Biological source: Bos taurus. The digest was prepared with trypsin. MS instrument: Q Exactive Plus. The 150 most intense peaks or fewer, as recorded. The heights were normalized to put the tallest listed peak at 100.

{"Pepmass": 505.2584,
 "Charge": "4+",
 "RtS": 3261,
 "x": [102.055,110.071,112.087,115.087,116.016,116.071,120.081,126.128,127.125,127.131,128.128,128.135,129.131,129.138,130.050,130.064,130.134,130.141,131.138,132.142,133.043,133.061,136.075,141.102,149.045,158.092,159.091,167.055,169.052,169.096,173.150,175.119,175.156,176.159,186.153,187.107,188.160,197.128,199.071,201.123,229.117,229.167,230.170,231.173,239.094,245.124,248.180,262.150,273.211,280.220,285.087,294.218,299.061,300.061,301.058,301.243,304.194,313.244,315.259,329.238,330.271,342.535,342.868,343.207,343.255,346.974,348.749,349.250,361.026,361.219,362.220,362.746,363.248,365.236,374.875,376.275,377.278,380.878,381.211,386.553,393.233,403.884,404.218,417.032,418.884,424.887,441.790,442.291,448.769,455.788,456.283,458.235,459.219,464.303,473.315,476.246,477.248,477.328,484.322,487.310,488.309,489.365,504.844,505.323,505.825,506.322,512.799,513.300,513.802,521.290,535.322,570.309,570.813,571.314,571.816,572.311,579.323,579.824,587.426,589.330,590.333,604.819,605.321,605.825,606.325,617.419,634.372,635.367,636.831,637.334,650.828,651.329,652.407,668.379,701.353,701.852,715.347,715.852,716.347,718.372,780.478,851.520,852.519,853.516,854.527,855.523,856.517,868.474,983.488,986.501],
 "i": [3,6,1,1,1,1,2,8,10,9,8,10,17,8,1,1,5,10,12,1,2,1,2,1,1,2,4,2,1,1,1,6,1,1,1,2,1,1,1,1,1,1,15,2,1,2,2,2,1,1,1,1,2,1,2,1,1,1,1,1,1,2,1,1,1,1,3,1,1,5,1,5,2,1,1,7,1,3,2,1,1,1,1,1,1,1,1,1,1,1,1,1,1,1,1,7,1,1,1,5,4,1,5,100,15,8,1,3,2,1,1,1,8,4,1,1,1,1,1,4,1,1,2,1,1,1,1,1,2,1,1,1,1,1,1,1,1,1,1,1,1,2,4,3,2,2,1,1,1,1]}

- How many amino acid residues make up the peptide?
  Length: 12 residues.

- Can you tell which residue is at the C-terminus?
  Arginine, R.

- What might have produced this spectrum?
  1. [TMT6plex]-K[TMT6plex]HWDDC[Carbamidomethyl]ELN[Deamidated]VSR (99%)

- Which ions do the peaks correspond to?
  y1	175.119
y2	262.150
y3	361.219
y4	476.246
y5	589.330
y6	718.372
b1	587.426
b1(2+)	294.218
b2(2+)	362.746
b3(2+)	455.788
b3(3+)	304.194
b4(2+)	513.300
b4(3+)	342.535
b5(2+)	570.813
b5(3+)	380.878
b6(2+)	650.828
b7(2+)	715.347
y1-17	158.092
y2-17	245.124
y3-18	343.207
y4-18	458.235
y4-17	459.219
int(VS-18)	169.096
int(VS)	187.107
int(LN[Deamidated]-28)	201.123
int(LN[Deamidated])	229.117
Imm-E	102.055
Imm-H	110.071
Imm-R-17	112.087
Imm-C(cam)	133.043
Imm-W	159.091
cleaved tag	230.170
reporter ion	126.128
reporter ion	127.125
reporter ion	127.131
reporter ion	128.128
reporter ion	128.135
reporter ion	129.131
reporter ion	129.138
reporter ion	130.134
reporter ion	130.141
reporter ion	131.138
reporter ion M+1	132.142
cleaved tag M+1	231.173
b4(3+) M+1	342.868
y3 M+1	362.220
b2(2+) M+1	363.248
b5(3+) M+1	381.211
y4 M+1	477.248
b4(2+) M+1	513.802
b5(2+) M+1	571.314
b5(2+) M+2	571.816
y5 M+1	590.333
b6(2+) M+1	651.329
b7(2+) M+1	715.852
b7(2+) M+2	716.347

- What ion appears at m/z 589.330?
  The peak at m/z 589.330 belongs to y5, i.e. the last 5 residues (LNVSR), charge 1+.

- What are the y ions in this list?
  y1, y2, y3, y4, y5 and y6.

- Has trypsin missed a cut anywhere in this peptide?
  1 in total, after K1.

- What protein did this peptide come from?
  Histidine-rich glycoprotein (BTHRG, Q9BGU1), residues 87 to 98; the same sequence is also encoded elsewhere (other genes: 2).